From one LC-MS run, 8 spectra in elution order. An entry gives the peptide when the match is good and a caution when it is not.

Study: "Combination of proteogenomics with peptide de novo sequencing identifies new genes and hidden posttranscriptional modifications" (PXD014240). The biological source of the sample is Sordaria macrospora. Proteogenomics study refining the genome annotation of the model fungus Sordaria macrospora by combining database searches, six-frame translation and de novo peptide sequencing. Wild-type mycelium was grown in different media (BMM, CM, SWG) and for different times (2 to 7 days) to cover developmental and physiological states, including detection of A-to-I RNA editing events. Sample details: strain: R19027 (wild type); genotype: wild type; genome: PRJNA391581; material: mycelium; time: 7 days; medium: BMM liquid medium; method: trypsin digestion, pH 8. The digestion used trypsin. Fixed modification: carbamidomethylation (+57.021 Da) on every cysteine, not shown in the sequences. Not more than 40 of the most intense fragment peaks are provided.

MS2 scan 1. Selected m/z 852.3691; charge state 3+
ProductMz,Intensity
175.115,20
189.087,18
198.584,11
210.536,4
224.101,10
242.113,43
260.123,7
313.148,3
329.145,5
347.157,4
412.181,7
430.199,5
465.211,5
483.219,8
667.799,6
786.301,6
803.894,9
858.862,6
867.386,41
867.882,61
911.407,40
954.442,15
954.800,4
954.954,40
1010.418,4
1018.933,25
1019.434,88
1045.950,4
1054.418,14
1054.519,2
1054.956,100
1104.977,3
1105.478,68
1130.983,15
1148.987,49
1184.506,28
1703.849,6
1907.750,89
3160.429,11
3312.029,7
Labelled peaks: {"867.386": "y16++", "1018.933": "y19++", "1104.977": "y21++", "189.087": "b2", "260.123": "b3", "347.157": "b4", "858.862": "y16-NH3++", "1010.418": "y19-NH3++", "1045.950": "y20-NH3++", "242.113": "b3-H2O", "329.145": "b4-H2O", "867.882": "y16++ isotope"}
Candidate: STASTAESSPSSESSSPSSEERPDR - weak

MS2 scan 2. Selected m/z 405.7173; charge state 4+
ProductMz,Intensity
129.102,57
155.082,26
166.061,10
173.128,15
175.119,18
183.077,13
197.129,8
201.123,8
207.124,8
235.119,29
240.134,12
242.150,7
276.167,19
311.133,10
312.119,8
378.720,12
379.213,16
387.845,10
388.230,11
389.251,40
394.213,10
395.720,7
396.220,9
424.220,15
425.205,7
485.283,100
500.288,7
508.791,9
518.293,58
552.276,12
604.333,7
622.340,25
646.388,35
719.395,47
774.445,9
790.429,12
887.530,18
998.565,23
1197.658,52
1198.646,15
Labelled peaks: {"175.119": "y1", "388.230": "y4", "485.283": "y5", "622.340": "y6", "719.395": "y7", "790.429": "y8", "395.720": "y8++"}
Candidate: SKVDEATVAPHPGGVR - strong
PTMs: none
Chemical formula: C69H114N22O23
Organism: Sordaria macrospora
Likely interfering peptide: QAELQKELTR (3+), giving y2 276.167, y3 389.251, y4 518.293, y5 646.388, y6 774.445, y7 887.530

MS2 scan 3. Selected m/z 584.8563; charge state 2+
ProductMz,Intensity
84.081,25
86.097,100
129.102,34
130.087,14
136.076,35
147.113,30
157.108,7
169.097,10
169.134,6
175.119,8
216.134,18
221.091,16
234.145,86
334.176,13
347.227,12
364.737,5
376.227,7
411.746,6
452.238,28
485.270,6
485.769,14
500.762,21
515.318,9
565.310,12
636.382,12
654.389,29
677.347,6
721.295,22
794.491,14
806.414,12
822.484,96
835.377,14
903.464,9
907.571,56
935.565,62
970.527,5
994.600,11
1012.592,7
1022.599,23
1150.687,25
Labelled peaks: {"147.113": "y1", "234.145": "y2", "347.227": "y3", "515.318": "y5", "1012.592": "y10", "654.389": "b6", "376.227": "b7++", "822.484": "b8", "411.746": "b8++", "935.565": "b9", "1022.599": "b10", "129.102": "y1-H2O", "130.087": "y1-NH3", "216.134": "y2-H2O", "994.600": "y10-H2O", "636.382": "b6-H2O", "794.491": "a8", "907.571": "a9", "169.097": "internal PA", "84.081": "imm(K-NH3)", "86.097": "imm(L/I)"}
Candidate: RPSLLSPAISK - very strong
PTMs: none
Chemical formula: C52H93N15O15
Organism: Sordaria macrospora

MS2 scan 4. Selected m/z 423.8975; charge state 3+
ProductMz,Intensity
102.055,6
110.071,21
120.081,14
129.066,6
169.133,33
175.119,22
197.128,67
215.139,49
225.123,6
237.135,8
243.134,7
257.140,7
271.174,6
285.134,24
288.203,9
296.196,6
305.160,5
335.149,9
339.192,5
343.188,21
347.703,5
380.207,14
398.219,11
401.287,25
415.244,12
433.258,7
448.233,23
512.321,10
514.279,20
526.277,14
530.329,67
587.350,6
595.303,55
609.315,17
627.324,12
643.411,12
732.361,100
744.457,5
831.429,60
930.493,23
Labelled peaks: {"175.119": "y1", "335.149": "y2", "448.233": "y3", "595.303": "y4", "732.361": "y5", "831.429": "y6", "930.493": "y7", "514.279": "y8++", "343.188": "y8+++", "243.134": "b2", "225.123": "b2-H2O", "102.055": "a1", "215.139": "a2", "169.133": "internal PV-CO", "197.128": "internal PV", "237.135": "internal VH", "296.196": "internal PVV", "433.258": "internal PVVH", "110.071": "imm(H)", "120.081": "imm(F)"}
Candidate: ELPVVHFLCR - very strong
PTMs: only the fixed ones
Chemical formula: C58H92N16O14S
Organism: Sordaria macrospora
Likely interfering peptide: HFLQTLEIIR (3+), giving b2 285.134, y2 288.203, b3 398.219, y3 401.287, b4 526.277, y4 530.329, b5 627.324, y5 643.411, y6 744.457

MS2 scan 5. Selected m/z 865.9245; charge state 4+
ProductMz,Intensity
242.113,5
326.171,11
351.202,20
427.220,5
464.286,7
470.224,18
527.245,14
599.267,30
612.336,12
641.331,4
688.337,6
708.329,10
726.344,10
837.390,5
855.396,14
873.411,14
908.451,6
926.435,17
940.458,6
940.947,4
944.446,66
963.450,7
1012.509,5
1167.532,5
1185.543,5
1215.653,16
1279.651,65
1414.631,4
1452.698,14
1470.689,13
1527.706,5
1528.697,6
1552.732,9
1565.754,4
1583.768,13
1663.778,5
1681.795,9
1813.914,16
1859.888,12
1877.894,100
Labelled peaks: {"351.202": "y3", "464.286": "y4", "1279.651": "y11", "427.220": "y11+++", "1552.732": "y14", "1681.795": "y15", "1877.894": "y17", "726.344": "b7", "873.411": "b8", "944.446": "b9", "1185.543": "b12", "1470.689": "b15", "1583.768": "b16", "1215.653": "y11-CH4SO", "1663.778": "y15-H2O", "1813.914": "y17-CH4SO", "1859.888": "y17-H2O", "708.329": "b7-H2O", "855.396": "b8-H2O", "926.435": "b9-H2O", "1167.532": "b12-H2O", "1452.698": "b15-H2O", "1565.754": "b16-H2O", "242.113": "internal PGS", "326.171": "internal PVE", "470.224": "internal PGSLD", "527.245": "internal PGSLDG", "599.267": "internal PVETGD"}
Candidate: ELHTSGTFAPGSLDGIPVETGDPTGM(+15.99)YHLIFGK - strong
PTMs: oxidation on M26
Chemical formula: C155H234N38O50S
Organism: Sordaria macrospora

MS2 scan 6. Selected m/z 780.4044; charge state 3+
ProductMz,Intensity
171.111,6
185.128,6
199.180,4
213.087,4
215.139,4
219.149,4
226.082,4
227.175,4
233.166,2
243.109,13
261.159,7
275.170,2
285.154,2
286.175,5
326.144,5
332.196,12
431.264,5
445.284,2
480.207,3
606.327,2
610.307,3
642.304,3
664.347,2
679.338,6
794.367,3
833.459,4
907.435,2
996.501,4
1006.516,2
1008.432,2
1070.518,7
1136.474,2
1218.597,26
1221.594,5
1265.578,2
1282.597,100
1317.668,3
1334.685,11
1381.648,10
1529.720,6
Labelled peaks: {"275.170": "y2", "679.338": "y5", "794.367": "y6", "907.435": "y7", "1070.518": "y8", "1282.597": "y10", "1381.648": "y11", "171.111": "b2", "285.154": "b3", "1006.516": "y8-CH4SO", "1218.597": "y10-CH4SO", "1265.578": "y10-NH3", "1317.668": "y11-CH4SO", "610.307": "b6-NH3", "185.128": "internal LA", "213.087": "internal PD", "215.139": "internal TL", "233.166": "internal LF-CO", "243.109": "internal NQ", "261.159": "internal LF", "286.175": "internal TLA", "332.196": "internal ALF", "431.264": "internal ALFV"}
Candidate: GINQTLALFVPDYLDM(+15.99)KEQK - strong
PTMs: oxidation on M16
Chemical formula: C105H167N25O33S
Organism: Sordaria macrospora

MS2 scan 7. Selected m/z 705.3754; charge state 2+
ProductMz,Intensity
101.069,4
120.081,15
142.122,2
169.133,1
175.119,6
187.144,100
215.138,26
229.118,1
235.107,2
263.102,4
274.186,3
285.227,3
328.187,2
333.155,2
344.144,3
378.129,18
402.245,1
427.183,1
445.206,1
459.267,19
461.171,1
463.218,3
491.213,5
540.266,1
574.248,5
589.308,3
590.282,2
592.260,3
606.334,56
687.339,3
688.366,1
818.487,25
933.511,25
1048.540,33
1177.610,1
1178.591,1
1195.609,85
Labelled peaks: {"175.119": "y1", "274.186": "y2", "402.245": "y3", "459.267": "y4", "606.334": "y5", "818.487": "y7", "933.511": "y8", "1048.540": "y9", "1195.609": "y10", "215.138": "b2", "592.260": "b5", "589.308": "y5-NH3", "1178.591": "y10-NH3", "574.248": "b5-H2O", "687.339": "b6-H2O", "187.144": "a2", "229.118": "internal DL", "235.107": "internal FD-CO", "263.102": "internal FD", "328.187": "internal DLV", "333.155": "internal FGQ", "344.144": "internal DDL", "378.129": "internal FDD", "491.213": "internal IFDD", "120.081": "imm(F)"}
Candidate: TIFDDLVFGQVR - very strong
PTMs: none
Chemical formula: C65H100N16O19
Organism: Sordaria macrospora

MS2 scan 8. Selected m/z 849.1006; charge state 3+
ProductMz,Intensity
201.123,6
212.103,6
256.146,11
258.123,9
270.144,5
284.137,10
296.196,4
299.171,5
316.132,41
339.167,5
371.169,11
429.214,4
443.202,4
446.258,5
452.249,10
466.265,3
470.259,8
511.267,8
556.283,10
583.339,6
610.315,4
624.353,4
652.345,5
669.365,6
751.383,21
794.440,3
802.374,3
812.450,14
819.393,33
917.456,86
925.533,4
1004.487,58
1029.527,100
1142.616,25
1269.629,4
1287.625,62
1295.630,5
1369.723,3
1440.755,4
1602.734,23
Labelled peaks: {"446.258": "y4", "917.456": "y9", "1004.487": "y10", "1287.625": "y12", "1602.734": "y15", "1029.527": "y20++", "201.123": "b2", "1269.629": "y12-H2O", "296.196": "b3-H2O", "470.259": "b5-H2O", "583.339": "b6-H2O", "812.450": "b9-H2O", "925.533": "b10-H2O", "256.146": "internal PW-CO", "284.137": "internal PW", "316.132": "internal PAM(+15.99)", "371.169": "internal PWS", "429.214": "internal LPAM(+15.99)"}
Candidate: LSISSIASALPAM(+15.99)PWSPSATDEAVK - strong
PTMs: oxidation on M13
Chemical formula: C112H181N27O38S
Organism: Sordaria macrospora